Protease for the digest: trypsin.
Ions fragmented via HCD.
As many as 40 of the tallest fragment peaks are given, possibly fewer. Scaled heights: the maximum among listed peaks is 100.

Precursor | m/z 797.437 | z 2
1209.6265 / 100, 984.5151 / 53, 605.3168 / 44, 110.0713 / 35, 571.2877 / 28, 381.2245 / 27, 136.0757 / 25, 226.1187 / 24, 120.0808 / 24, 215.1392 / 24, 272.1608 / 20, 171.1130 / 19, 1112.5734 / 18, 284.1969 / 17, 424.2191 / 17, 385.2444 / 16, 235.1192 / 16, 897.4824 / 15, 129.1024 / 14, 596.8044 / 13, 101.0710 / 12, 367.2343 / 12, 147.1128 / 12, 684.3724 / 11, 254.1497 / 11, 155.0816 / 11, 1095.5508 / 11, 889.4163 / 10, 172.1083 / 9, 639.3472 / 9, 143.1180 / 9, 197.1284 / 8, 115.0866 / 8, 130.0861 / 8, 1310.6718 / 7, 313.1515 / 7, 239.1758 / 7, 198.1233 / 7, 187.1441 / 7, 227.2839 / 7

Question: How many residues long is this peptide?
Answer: Its length is 15 residues.

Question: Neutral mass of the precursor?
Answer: 1592.859 Da = 2 × (m/z − 1.00728).

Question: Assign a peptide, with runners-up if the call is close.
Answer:
1) LGLTPQSVNIFGGYK: secure, 99%

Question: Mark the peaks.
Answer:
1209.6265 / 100 [y11], 984.5151 / 53 [y9], 605.3168 / 44 [y11²⁺], 110.0713 / 35 [?], 571.2877 / 28 [y5], 381.2245 / 27 [?], 136.0757 / 25 [immonium Y], 226.1187 / 24 [int PQ], 120.0808 / 24 [immonium F], 215.1392 / 24 [int LT], 272.1608 / 20 [int GLT], 171.1130 / 19 [b2], 1112.5734 / 18 [y10], 284.1969 / 17 [b3], 424.2191 / 17 [y4], 385.2444 / 16 [b4], 235.1192 / 16 [?], 897.4824 / 15 [y8], 129.1024 / 14 [y1-H2O], 596.8044 / 13 [y11-NH3²⁺], 101.0710 / 12 [immonium Q], 367.2343 / 12 [b4-H2O], 147.1128 / 12 [y1], 684.3724 / 11 [y6], 254.1497 / 11 [int GLT-H2O], 155.0816 / 11 [?], 1095.5508 / 11 [y10-NH3], 889.4163 / 10 [?], 172.1083 / 9 [?], 639.3472 / 9 [int PQSVNI], 143.1180 / 9 [a2], 197.1284 / 8 [int LT-H2O], 115.0866 / 8 [?], 130.0861 / 8 [y1-NH3], 1310.6718 / 7 [y12], 313.1515 / 7 [int PQS], 239.1758 / 7 [?], 198.1233 / 7 [int PQ-CO], 187.1441 / 7 [int LT-CO], 227.2839 / 7 [?]

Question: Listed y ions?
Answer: y1, y4, y5, y6, y8, y9, y10, y11 and y12.